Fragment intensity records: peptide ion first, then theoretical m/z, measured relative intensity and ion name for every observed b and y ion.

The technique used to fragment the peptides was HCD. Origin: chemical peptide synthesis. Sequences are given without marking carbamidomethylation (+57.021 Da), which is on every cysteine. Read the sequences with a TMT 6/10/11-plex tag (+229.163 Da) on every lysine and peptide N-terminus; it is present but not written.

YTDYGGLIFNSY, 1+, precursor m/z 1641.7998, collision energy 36
269.113 [0.010] y2
393.234 [0.230] b1
494.281 [0.120] b2
609.308 [1.000] b3
772.371 [0.180] b4
829.393 [0.270] b5
886.414 [0.840] b6
999.498 [0.400] b7
1112.583 [0.100] b8
1259.651 [0.020] b9
1373.694 [0.020] b10

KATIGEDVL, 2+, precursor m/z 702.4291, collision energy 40
132.102 [0.020] y1
231.170 [0.050] y2
436.802 [0.100] b4 2+
465.313 [0.110] b5 2+
529.834 [0.170] b6 2+
587.348 [1.000] b7 2+
636.882 [0.030] b8 2+
658.465 [0.030] b2
759.513 [0.050] b3
872.597 [0.010] b4
929.618 [0.020] b5
1058.661 [0.020] b6
1173.688 [0.030] b7

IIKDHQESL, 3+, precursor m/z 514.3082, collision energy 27
132.102 [0.083] y1
219.134 [0.167] y2
348.177 [0.062] y3
407.302 [0.042] b3 2+
464.815 [0.354] b4 2+
476.235 [0.062] y4
533.345 [1.000] b5 2+
597.374 [0.396] b6 2+
613.294 [0.021] y5
661.895 [0.208] b7 2+
705.411 [0.042] b8 2+

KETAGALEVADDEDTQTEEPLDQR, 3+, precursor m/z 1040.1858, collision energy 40
175.119 [0.140] y1
294.218 [0.010] b1 2+
303.178 [1.000] y2
358.739 [0.090] b2 2+
409.263 [0.100] b3 2+
418.204 [0.050] y3
444.781 [0.110] b4 2+
473.292 [0.480] b5 2+
508.811 [0.870] b6 2+
531.289 [0.010] y4
565.353 [0.540] b7 2+
587.428 [0.080] b1
628.341 [0.420] y5
629.874 [0.990] b8 2+
679.408 [0.170] b9 2+
714.927 [0.040] b10 2+
716.471 [0.080] b2
757.384 [0.120] y6
772.440 [0.070] b11 2+
817.518 [0.060] b3
829.954 [0.080] b12 2+
886.427 [0.080] y7
888.555 [0.070] b4
894.475 [0.020] b13 2+
945.577 [0.150] b5
951.988 [0.050] b14 2+
987.474 [0.130] y8
1002.512 [0.010] b15 2+
1016.614 [0.230] b6
1115.533 [0.040] y9
1129.698 [0.120] b7
1216.580 [0.130] y10
1258.741 [0.170] b8
1331.607 [0.050] y11
1357.809 [0.030] b9
1428.846 [0.010] b10
1460.650 [0.030] y12
1543.873 [0.010] b11
1575.677 [0.030] y13
1658.900 [0.010] b12
1690.704 [0.020] y14
1761.741 [0.020] y15

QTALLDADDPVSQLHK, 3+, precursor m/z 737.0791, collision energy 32
257.171 [0.210] y2 2+
313.713 [0.090] y3 2+
358.229 [0.100] b1
376.276 [0.490] y1
377.742 [0.040] y4 2+
421.258 [0.370] y5 2+
459.276 [0.060] b2
470.793 [0.040] y6 2+
513.335 [0.870] y2
519.319 [0.900] y7 2+
530.314 [0.200] b3
576.832 [0.160] y8 2+
626.419 [0.330] y3
634.346 [0.050] y9 2+
643.398 [0.390] b4
669.864 [0.070] y10 2+
727.378 [0.040] y11 2+
754.477 [0.140] y4
756.482 [0.290] b5
783.920 [0.030] y12 2+
840.462 [0.030] y13 2+
841.509 [0.430] y5
871.509 [0.300] b6
875.980 [0.030] y14 2+
917.481 [0.040] b15 2+
926.504 [0.040] y15 2+
940.578 [0.060] y6
942.546 [0.080] b7
1037.630 [0.110] y7
1057.573 [0.230] b8
1152.657 [0.030] y8
1172.600 [1.000] b9
1267.684 [0.020] y9
1269.652 [0.030] b10
1338.721 [0.010] y10
1368.721 [0.070] b11
1453.748 [0.020] y11
1455.753 [0.020] b12
1566.833 [0.010] y12
1583.811 [0.020] b13
1696.896 [0.020] b14

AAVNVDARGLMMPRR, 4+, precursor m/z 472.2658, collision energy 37
175.119 [0.180] y1
214.640 [0.020] y3 2+
280.160 [0.010] y4 2+
301.207 [0.050] b1
363.204 [1.000] y9 3+
372.244 [0.180] b2
428.273 [0.050] y3
430.733 [0.080] y7 2+
471.313 [0.140] b3
505.606 [0.010] y13 3+
529.285 [0.070] y14 3+
544.302 [0.030] y9 2+
559.313 [0.010] y4
571.315 [0.010] b14 3+
585.356 [0.140] b4
598.851 [0.050] b10 2+
601.816 [0.020] y10 2+
651.350 [0.010] y11 2+
664.371 [0.050] b11 2+
684.424 [0.020] b5
708.372 [0.030] y12 2+
757.906 [0.010] y13 2+
793.424 [0.020] y14 2+
799.451 [0.170] b6

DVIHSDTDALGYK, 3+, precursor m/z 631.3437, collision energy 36
345.197 [0.030] b1
347.708 [0.220] b4 2+
376.276 [0.630] y1
391.224 [0.140] b5 2+
444.266 [0.550] b2
448.737 [0.330] b6 2+
499.261 [0.060] b7 2+
539.339 [0.240] y2
556.775 [1.000] b8 2+
557.350 [0.350] b3
592.293 [0.320] b9 2+
596.361 [0.910] y3
668.341 [0.030] y10 2+
694.409 [0.130] b4
709.445 [0.240] y4
780.482 [0.120] y5
895.509 [0.060] y6
996.556 [0.040] y7

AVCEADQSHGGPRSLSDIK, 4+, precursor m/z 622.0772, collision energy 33
376.276 [0.200] y1
400.276 [0.100] b2
465.935 [0.500] y11 3+
489.360 [0.200] y2
494.946 [0.100] y12 3+
537.632 [0.200] y13 3+
599.653 [0.200] y15 3+
601.359 [0.100] y9 2+
614.285 [0.100] b9 2+
629.869 [1.000] y10 2+
666.316 [0.300] b17 3+
689.349 [0.300] b4
698.399 [0.500] y11 2+
741.915 [0.400] y12 2+
760.386 [0.100] b5
805.944 [0.100] y13 2+
863.458 [0.200] y14 2+
875.413 [0.300] b6
1090.504 [0.100] b8

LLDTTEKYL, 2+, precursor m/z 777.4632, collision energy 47
343.254 [1.000] b1
456.338 [0.290] b2
571.365 [0.890] b3
630.384 [0.020] b7 2+
652.423 [0.200] y3
672.413 [0.190] b4
773.461 [0.120] b5
781.466 [0.050] y4
882.513 [0.040] y5
902.503 [0.130] b6
983.561 [0.080] y6
1098.588 [0.040] y7
1211.672 [0.020] y8

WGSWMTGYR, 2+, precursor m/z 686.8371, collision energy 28
175.119 [0.910] y1
395.204 [0.140] y3
416.250 [1.000] b1
473.271 [0.140] b2
479.216 [0.280] y8 2+
496.251 [0.120] y4
560.303 [0.280] b3
627.292 [0.100] y5
746.382 [0.410] b4
813.371 [0.090] y6
877.423 [0.440] b5
900.403 [0.100] y7
957.425 [0.710] y8
978.471 [0.260] b6
1035.492 [0.420] b7
1198.555 [0.220] b8

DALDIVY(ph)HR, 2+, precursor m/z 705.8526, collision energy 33
175.119 [0.900] y1
312.178 [0.110] y2
345.197 [0.510] b1
416.234 [0.200] b2
529.318 [0.210] b3
555.208 [0.160] y3
618.797 [0.060] b8 2+
644.345 [1.000] b4
654.276 [0.140] y4
757.429 [0.270] b5
767.360 [0.700] y5
856.498 [0.240] b6
882.387 [0.230] y6
995.471 [0.110] y7
1066.508 [0.320] y8
1099.527 [0.190] b7
1236.586 [0.200] b8

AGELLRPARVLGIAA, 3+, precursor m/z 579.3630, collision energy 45
161.092 [0.470] y2
274.176 [0.010] y3
301.207 [0.170] b1
358.229 [0.180] b2
435.274 [0.200] b6 2+
487.271 [1.000] b3
519.319 [0.100] b8 2+
568.867 [0.030] y11 2+
597.369 [0.020] b9 2+
600.355 [0.520] b4
625.409 [0.270] y12 2+
646.904 [0.020] b10 2+
699.451 [0.030] y7
703.446 [0.020] b11 2+
713.440 [0.160] b5
718.441 [0.030] y14 2+
731.956 [0.040] b12 2+
770.488 [0.030] y8
867.541 [0.360] y9
869.541 [0.100] b6

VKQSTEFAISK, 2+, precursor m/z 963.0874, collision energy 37
329.239 [0.360] b1
376.276 [0.640] y1
463.308 [1.000] y2
501.821 [0.050] b5 2+
566.342 [0.210] b6 2+
576.392 [0.400] y3
639.877 [0.260] b7 2+
647.429 [0.250] y4
675.395 [0.370] b8 2+
686.497 [0.440] b2
731.937 [0.070] b9 2+
775.453 [0.070] b10 2+
794.497 [0.300] y5
798.972 [0.370] y10 2+
814.555 [0.330] b3
901.587 [0.160] b4
923.540 [0.140] y6
1002.635 [0.130] b5
1024.588 [0.170] y7
1111.620 [0.230] y8
1131.677 [0.370] b6
1239.678 [0.130] y9
1278.746 [0.270] b7
1349.783 [0.410] b8
1462.867 [0.260] b9
1549.899 [0.080] b10
1596.936 [0.130] y10

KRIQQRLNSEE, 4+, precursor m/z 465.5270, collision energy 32
148.060 [0.680] y1
248.515 [0.040] b2 3+
277.103 [0.020] y2
328.895 [0.040] b4 3+
371.582 [0.020] b5 3+
372.268 [0.030] b2 2+
423.615 [0.160] b6 3+
499.324 [0.220] b8 3+
528.335 [0.250] b9 3+
571.349 [1.000] b10 3+
747.363 [0.010] y6